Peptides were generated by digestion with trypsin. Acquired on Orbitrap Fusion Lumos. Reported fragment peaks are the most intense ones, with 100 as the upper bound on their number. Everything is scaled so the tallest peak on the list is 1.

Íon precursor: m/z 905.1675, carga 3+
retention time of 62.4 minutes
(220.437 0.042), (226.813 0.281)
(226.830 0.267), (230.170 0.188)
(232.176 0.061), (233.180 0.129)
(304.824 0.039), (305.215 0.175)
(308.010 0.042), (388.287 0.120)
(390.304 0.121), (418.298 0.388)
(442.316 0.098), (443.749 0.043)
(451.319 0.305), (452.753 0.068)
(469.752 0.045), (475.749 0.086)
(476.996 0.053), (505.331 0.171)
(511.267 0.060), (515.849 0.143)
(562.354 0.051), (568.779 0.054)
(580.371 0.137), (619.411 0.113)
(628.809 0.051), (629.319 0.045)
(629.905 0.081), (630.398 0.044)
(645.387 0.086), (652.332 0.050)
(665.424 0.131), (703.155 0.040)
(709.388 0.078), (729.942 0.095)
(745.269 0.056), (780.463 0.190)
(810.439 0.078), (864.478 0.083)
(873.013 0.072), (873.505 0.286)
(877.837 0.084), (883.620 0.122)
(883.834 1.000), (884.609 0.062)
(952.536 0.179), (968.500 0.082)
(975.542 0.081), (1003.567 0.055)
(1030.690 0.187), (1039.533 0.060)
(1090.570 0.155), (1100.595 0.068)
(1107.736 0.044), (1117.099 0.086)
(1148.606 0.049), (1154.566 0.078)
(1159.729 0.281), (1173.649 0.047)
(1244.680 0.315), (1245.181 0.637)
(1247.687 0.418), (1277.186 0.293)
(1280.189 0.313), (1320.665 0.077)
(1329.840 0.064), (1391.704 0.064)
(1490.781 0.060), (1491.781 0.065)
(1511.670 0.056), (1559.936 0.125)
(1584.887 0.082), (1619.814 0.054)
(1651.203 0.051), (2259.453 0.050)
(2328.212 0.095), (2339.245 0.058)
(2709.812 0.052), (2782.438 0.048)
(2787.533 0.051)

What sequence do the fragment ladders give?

Neutral precursor mass: 2712.481 Da, from m/z 905.1675 at charge 3+.

The y series is read from the C-terminus and starts from water plus a proton (19.018):
y1 451.319: +432.301 = K(+304.21)
y2 883.620: +432.301 = K(+304.21)
y3 1030.690: +147.070 = F
y4 1159.729: +129.039 = E
y6 1329.840: +170.111 = possibly A + V, or G + L/I
y8 1559.936: +230.096 = possibly E + T, or M + V
The gap from the last y ion to the whole peptide (MH+) is 1153.55, which corresponds to residues left unassigned

b series, read from the N-terminus, beginning at a proton (1.007):
b1 418.298: +417.291 = L/I with the terminal +304.21
b2 505.331: +87.033 = S
b3 562.354: +57.023 = G
b4 709.388: +147.034 = M(+15.99)
b5 810.439: +101.051 = T
b7 968.500: +158.061 = possibly A + S, or G + T
b8 1039.533: +71.033 = A
b9 1154.566: +115.033 = D

What the steps support is [TMTpro]-LSGM[Oxidation]T<158.061>AD<230.096><170.111>EFK[TMTpro]K[TMTpro]; they leave the rest open. Mass does not tell L from I, so L stands for either.

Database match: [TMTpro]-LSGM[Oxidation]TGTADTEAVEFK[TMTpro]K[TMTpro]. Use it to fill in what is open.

Gap 158.061 -> GT (158.069)
Gap 230.096 -> TE (230.090)
Gap 170.111 -> AV (170.106)
Total: 2712.483 Da calculated, 2712.481 Da from the precursor.

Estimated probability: 99%
Peaks accounted for: 305.215 intact tag, 390.304 a1, 418.298 b1, 442.316 y2 2+, 451.319 y1, 505.331 b2, 515.849 y3 2+, 562.354 b3, 580.371 y4 2+, 629.905 y5 2+, 645.387 b4-CH4SO, 665.424 y6 2+, 709.388 b4, 729.942 y7 2+, 780.463 y8 2+, 810.439 b5, 873.505 y10 2+, 883.620 y2, 883.834 prec-CH4SO 3+, 952.536 y12 2+, 968.500 b7, 975.542 b8-CH4SO, 1030.690 y3, 1039.533 b8, 1090.570 b9-CH4SO, 1148.606 y16 2+, 1154.566 b9, 1159.729 y4, 1320.665 b11-CH4SO, 1329.840 y6, 1391.704 b12-CH4SO, 1559.936 y8, 1619.814 b14-CH4SO